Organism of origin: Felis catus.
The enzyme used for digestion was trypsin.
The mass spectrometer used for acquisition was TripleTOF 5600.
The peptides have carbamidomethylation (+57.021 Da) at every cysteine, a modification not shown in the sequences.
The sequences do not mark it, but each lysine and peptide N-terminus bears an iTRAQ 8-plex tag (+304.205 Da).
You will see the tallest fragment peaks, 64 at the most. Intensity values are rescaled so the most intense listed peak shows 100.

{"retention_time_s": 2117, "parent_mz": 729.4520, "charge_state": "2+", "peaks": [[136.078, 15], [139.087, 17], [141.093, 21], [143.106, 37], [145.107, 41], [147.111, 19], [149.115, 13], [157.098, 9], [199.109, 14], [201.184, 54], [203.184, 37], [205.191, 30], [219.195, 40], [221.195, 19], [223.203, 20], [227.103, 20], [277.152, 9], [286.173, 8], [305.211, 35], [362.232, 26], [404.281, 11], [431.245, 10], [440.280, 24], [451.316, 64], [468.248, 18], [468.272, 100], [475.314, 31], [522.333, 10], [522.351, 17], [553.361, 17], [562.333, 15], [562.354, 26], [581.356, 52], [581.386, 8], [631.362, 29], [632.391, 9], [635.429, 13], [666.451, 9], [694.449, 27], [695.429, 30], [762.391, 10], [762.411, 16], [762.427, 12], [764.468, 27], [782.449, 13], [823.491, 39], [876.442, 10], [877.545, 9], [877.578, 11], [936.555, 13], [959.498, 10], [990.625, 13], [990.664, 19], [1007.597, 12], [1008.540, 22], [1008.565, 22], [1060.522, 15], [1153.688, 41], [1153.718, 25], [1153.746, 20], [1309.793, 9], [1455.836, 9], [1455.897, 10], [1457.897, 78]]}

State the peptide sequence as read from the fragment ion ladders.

The neutral mass calculated from the precursor m/z 729.4520 and charge 2+ is 1456.889 Da.

Starting from water plus a proton (19.018), the y series reads from the C-terminus:
y1 451.316: +432.298 = K(+304.21)
y2 522.351: +71.035 = A
y3 635.429: +113.078 = L/I
y4 764.468: +129.039 = E
The whole peptide (MH+) lies 693.43 above the last y ion, matching a gap of unknown composition

b ladder as read from the N-terminus, with a proton (1.007) as the base:
b1 468.272: +467.265 = Y with the terminal +304.21
b2 581.356: +113.084 = L/I
b3 694.449: +113.093 = L/I
b4 823.491: +129.042 = E
b5 936.555: +113.064 = L/I
b6 1007.597: +71.042 = A
Step from the final b ion to the whole peptide (MH+ - H2O): 432.29 = K(+304.21)

The matched peptide is YLIEIAK, calculated mass 1456.911 Da. The steps do not tell L from I, so the letters chosen there are not shown by the ladders.

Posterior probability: 90%
Fragment matches: 468.272 [b1]; 451.316 [y1]; 581.356 [b2]; 823.491 [b4]; 305.211 [tag ion]; 764.468 [y4]; 694.449 [b3]; 440.280 [a1]; 990.664 [y6]; 522.351 [y2]; 553.361 [a2]; 136.078 [imm(Y)]; 936.555 [b5]; 635.429 [y3]; 1007.597 [b6]; 877.578 [y5]; 666.451 [a3]